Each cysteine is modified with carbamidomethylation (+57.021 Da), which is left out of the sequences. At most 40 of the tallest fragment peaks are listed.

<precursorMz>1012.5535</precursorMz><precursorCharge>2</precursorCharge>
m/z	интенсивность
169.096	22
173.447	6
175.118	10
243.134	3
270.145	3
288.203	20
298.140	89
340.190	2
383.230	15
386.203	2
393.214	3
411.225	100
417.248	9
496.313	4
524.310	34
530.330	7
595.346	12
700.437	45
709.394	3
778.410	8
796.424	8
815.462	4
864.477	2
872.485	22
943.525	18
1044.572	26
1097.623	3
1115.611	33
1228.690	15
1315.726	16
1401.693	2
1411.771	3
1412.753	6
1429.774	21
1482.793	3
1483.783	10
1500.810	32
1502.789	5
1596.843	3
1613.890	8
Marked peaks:
  175.12 y1
  288.20 y2
  417.25 y3
  530.33 y4
  700.44 y6
  815.46 y7
  872.49 y8
  943.53 y9
  1044.57 y10
  1115.61 y11
  1228.69 y12
  1315.73 y13
  1429.77 y14
  1500.81 y15
  1613.89 y16
  169.10 b2
  298.14 b3
  411.23 b4
  524.31 b5
  595.35 b6
  709.39 b7
  796.42 b8
  1411.77 y14-H2O
  1412.75 y14-NH3
  1482.79 y15-H2O
  1483.78 y15-NH3
  393.21 b4-H2O
  778.41 b8-H2O
  270.15 a3
  383.23 a4
  496.31 a5
  243.13 internal EL
  386.20 internal IANS
Call: [Delta:H(2)C(2)]-AAELIANSLATAGDGLIELR
Chance of being right: 85%
Mods: an acetaldehyde adduct on the N-terminus
Calculated mass: 2023.0950 Da
Precursor error: -1.2 ppm
Bonds covered: 17 of 19

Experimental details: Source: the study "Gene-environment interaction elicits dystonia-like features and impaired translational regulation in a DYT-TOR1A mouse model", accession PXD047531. Taxonomy: Mus musculus. Tissue lysed in RIPA buffer, acetone precipitated, reduced and alkylated, separated by SDS-PAGE, each lane cut into 15 slices and digested in-gel with trypsin; nanoLC-MS/MS on Orbitrap Fusion, 30 min C18 gradient, HCD, data-dependent label-free acquisition. Sample details: material: cerebral cortex; treatment: naive (no nerve injury); fraction: 5. Proteins were proteolysed with trypsin. The fragmentation method was HCD, and the measurements were made on Orbitrap Fusion.